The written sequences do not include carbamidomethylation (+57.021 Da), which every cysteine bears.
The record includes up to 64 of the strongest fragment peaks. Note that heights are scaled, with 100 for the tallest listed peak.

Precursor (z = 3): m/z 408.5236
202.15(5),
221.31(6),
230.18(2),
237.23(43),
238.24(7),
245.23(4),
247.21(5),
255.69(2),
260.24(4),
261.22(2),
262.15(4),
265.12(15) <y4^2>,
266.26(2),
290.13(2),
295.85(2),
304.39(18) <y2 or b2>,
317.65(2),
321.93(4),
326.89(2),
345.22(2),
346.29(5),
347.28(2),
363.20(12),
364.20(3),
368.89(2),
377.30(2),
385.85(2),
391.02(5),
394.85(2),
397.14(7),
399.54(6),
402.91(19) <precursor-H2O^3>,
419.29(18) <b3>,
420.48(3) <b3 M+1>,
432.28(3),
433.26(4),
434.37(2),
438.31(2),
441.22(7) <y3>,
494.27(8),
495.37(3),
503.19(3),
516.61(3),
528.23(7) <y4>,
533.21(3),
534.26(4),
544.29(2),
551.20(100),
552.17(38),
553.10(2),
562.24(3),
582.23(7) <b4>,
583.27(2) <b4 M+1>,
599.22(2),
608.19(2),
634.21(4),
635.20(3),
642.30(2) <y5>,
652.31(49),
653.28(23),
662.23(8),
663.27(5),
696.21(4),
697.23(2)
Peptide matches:
#1 RFDYNSHER, high
Modifications: none; Calculated monoisotopic mass: 1222.5479 Da; Explained intensity: 19%; Backbone bonds with an ion: 4 of 8; From protein: ATP-dependent protease PrkA (prkA, P39134); Position in protein: 558-566; Species: Bacillus subtilis; Precursor neutral mass: 1222.549 Da

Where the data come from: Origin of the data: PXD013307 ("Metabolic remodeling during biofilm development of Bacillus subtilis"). Source species: Bacillus subtilis subsp. subtilis NCIB 3610 = ATCC 6051 = DSM 10. Sample details: strain: NCIB 3610; material: pellicle biofilm cells; time: 32 h. Enzyme: trypsin. The data were collected using HCD fragmentation. Fragment masses are of low resolution, good to about 0.5 m/z.